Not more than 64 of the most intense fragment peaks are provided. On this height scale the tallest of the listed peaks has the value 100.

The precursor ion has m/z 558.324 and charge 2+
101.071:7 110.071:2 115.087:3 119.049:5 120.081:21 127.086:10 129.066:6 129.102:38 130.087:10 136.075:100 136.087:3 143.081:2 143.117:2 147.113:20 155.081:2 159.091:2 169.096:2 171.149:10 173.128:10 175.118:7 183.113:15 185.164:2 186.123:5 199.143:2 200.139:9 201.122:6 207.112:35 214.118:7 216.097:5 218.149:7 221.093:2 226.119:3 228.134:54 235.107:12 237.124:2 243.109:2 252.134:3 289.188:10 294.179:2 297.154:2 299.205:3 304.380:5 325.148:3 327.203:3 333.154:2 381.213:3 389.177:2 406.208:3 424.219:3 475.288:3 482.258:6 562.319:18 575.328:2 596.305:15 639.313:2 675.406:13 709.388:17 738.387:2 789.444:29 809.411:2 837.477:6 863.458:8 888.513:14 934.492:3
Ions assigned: b_3 at 228.134, y_1-H2O at 129.102, y_8 at 789.444, y_1 at 147.113, y_6 at 562.319, y_9 at 888.513, y_7 at 675.406, y_1-NH3 at 130.087, y_3 at 289.188, a_3 at 200.139, y_2 at 218.149, a_2 at 101.071, y_2-NH3 at 201.122, b_2 at 129.066, a_4 at 299.205, y_5 at 475.288, b_5-NH3 at 424.219, b_4 at 327.203
First choice: GAVVNISSVAAK
Probability correct: 99%
Not ruled out: -
PTMs: none
Formula: C48H86N14O16
Theoretical neutral mass: 1114.6346 Da
Protein: Ketoreductase domain-containing protein (PCOR1329_LOCUS58396, A0ABN9VJS7)
Residues: 152-163
Measured neutral mass: 1114.633 Da
Termini: one end was not made by the enzyme
Stretches of unproven order: G1-A2, S8-V9

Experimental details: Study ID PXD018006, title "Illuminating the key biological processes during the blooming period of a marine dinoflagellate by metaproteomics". Sampled organism(s): Prorocentrum donghaiense. Metaproteomic comparison of field-collected cells of the bloom-forming marine dinoflagellate Prorocentrum donghaiense at non-bloom, mid-bloom and late-bloom stages, asking how high biomass growth is sustained under low CO2 and inorganic nutrients. The deposited runs appear to be high-pH fractions of peptide samples. Experimental condition: material: cells (field phytoplankton); setting: coastal sea, dinoflagellate bloom area; extract: tryptic peptides, high-pH reversed-phase fraction. Peptides were generated by digestion with trypsin. Tandem mass spectra were obtained on Q Exactive HF by means of HCD fragmentation.